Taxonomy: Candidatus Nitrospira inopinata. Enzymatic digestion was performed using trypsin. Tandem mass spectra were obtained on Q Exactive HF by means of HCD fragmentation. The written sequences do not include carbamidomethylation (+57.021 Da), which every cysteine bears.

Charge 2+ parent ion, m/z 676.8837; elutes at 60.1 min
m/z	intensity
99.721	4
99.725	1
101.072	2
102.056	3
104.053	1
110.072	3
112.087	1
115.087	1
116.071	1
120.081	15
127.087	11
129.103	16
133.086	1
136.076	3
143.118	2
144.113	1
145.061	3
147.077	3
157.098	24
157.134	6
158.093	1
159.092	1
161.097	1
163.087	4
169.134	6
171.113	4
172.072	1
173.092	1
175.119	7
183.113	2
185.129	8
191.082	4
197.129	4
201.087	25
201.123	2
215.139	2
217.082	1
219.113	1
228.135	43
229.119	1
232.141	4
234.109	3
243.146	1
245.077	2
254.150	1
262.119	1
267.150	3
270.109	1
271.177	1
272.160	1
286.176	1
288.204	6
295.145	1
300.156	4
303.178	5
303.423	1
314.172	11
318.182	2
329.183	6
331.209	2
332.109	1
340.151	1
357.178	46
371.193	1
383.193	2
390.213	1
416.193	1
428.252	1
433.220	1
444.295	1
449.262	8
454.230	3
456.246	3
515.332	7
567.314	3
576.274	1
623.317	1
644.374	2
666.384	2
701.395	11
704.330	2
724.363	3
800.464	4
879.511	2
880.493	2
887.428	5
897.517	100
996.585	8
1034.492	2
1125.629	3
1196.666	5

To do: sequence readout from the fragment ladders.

The precursor has m/z 676.8837 and charge 2+, which gives a neutral mass of 1351.753 Da.

Starting from water plus a proton (19.018), the y series reads from the C-terminus:
y1 175.119: +156.101 = R
y2 232.141: +57.022 = G
y3 331.209: +99.068 = V
y4 444.295: +113.086 = L/I
y5 515.332: +71.037 = A
y6 644.374: +129.042 = E
y7 701.395: +57.021 = G
y8 800.464: +99.069 = V
y9 897.517: +97.053 = P
y10 996.585: +99.068 = V
y11 1125.629: +129.044 = E
y12 1196.666: +71.037 = A
Intact peptide (MH+) less the final y ion: 156.09 = possibly R, or G + V

b series (read from the N-terminus; start 1.007, a proton):
b 157.098: +156.091 = possibly R, or G + V
b 228.135: +71.037 = A
b 357.178: +129.043 = E
b 456.246: +99.068 = V

Reading, N- to C-terminus: [156.091]AEVPVGEALVGR (unresolved stretches are given as masses). Read L as L or I.

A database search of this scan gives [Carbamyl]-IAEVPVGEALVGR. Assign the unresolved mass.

156.091: [Carbamyl]-I, 156.090 by calculation
The peptide's calculated mass is 1351.746 Da.

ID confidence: highly likely, 85%
Fragment annotation: imm E = 102.06, imm R-NH3 = 112.09, a1+ = 129.10, b1+ = 157.10, int. AL-CO = 157.13, y1-NH3+ = 158.09, int. VP-CO = 169.13, int. AE-CO = 173.09, y1+ = 175.12, int. AL = 185.13, int. VP = 197.13, int. AE = 201.09, int. EV-CO = 201.12, b2+ = 228.14, int. EV = 229.12, y2+ = 232.14, int. PVG = 254.15, int. AEV = 300.16, int. EAL = 314.17, a3+ = 329.18, y3+ = 331.21, b3+ = 357.18, int. GEAL = 371.19, int. PVGE = 383.19, a4+ = 428.25, y4+ = 444.30, y9++ = 449.26, int. PVGEA = 454.23, b4+ = 456.25, y5+ = 515.33, int. PVGEAL = 567.31, y6+ = 644.37, y7+ = 701.40, y8+ = 800.46, y9-H2O+ = 879.51, y9-NH3+ = 880.49, y9+ = 897.52, y10+ = 996.59, y11+ = 1125.63, y12+ = 1196.67